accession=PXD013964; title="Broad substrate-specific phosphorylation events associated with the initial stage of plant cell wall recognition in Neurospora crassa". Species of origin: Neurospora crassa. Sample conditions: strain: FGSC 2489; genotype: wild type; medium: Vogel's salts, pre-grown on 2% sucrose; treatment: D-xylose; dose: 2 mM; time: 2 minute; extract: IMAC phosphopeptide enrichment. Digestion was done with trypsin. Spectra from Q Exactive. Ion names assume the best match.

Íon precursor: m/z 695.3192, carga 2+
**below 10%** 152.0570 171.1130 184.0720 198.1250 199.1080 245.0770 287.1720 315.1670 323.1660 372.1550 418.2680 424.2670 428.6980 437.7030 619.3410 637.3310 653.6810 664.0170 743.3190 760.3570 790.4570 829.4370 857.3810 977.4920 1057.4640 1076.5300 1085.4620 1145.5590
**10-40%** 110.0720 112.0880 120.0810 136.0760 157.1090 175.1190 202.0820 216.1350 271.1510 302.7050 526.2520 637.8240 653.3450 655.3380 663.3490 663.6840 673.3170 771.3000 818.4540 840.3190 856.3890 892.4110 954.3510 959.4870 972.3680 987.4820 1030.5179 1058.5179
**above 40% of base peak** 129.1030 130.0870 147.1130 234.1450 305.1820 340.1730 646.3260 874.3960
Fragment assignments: y1 = 147.1130 | y2 = 234.1450 | y3 = 305.1820 | y4 = 418.2680 | y6 = 619.3410 | b2 = 271.1510 | b5 = 771.3000 | b7 = 972.3680 | b8 = 1085.4620 | y1-H2O = 129.1030 | y1-NH3 = 130.0870 | y2-H2O = 216.1350 | y3-H2O = 287.1720 | b3-H3PO4 = 340.1730 | b4-H3PO4 = 526.2520 | b5-H3PO4 = 673.3170 | b6-H3PO4 = 760.3570 | b6-H2O = 840.3190 | b7-H3PO4 = 874.3960 | b7-H2O = 954.3510 | b7-H3PO4^2 = 437.7030 | b8-H3PO4 = 987.4820 | b9-H3PO4 = 1058.5179 | b10-H3PO4 = 1145.5590 | a8 = 1057.4640 | p-H3PO4^2 = 646.3260 | internal-SN-H2O = 184.0720 | internal-SN = 202.0820 | internal-SNI = 315.1670 | Imm-R-NH3 = 112.0880 | Imm-F = 120.0810
Potential peptides:
1. RNS(+79.97)WFSNIASK, firm
Modifications: phosphorylation on S3; Molecular formula: C58H89N18O20P; Bond coverage: 6 of 10; Source protein: Cell wall biogenesis protein Mhp1 (NCU04329, Q1K712); Observed mass: 1388.624 Da; Order taken from the database: R1-N2, S3-F5, S6-N7